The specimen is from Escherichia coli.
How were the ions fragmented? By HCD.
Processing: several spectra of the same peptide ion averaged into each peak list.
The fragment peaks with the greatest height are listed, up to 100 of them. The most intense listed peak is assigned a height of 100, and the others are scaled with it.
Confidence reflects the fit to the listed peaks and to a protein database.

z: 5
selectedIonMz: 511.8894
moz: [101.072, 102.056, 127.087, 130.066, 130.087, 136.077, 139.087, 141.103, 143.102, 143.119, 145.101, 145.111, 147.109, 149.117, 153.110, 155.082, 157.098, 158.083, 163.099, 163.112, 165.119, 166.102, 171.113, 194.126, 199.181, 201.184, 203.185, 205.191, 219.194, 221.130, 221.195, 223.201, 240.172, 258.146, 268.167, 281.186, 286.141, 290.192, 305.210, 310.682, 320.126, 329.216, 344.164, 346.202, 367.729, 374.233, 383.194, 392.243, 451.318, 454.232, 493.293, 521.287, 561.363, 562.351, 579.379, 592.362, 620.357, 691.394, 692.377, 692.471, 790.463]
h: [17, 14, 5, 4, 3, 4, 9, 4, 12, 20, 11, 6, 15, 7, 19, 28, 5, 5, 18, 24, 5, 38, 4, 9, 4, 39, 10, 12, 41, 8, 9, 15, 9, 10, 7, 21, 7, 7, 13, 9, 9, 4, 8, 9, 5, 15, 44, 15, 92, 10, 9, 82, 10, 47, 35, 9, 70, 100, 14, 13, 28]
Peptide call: [iTRAQ8plex]-SEVAVPGIDASTFDGIIQK[iTRAQ8plex] (99%)
Calculated mass: 2554.4104 Da; Organism: Escherichia coli; Order not shown by the fragments: P6-I17
Peak identities: 101.072 [Q immonium] | 102.056 [E immonium] | 127.087 [int. PG-CO] | 143.119 [int. VA-CO] | 155.082 [int. PG] | 171.113 [int. VA] | 268.167 [int. AVP] | 286.141 [int. GID] | 290.192 [y2++] | 305.210 [cleaved tag] | 320.126 [int. FDG] | 383.194 [int. PGID] | 392.243 [b1] | 451.318 [y1] | 454.232 [int. PGIDA] | 493.293 [a2] | 521.287 [b2] | 561.363 [y2-H2O] | 562.351 [y2-NH3] | 579.379 [y2] | 592.362 [a3] | 620.357 [b3] | 691.394 [b4] | 790.463 [b5]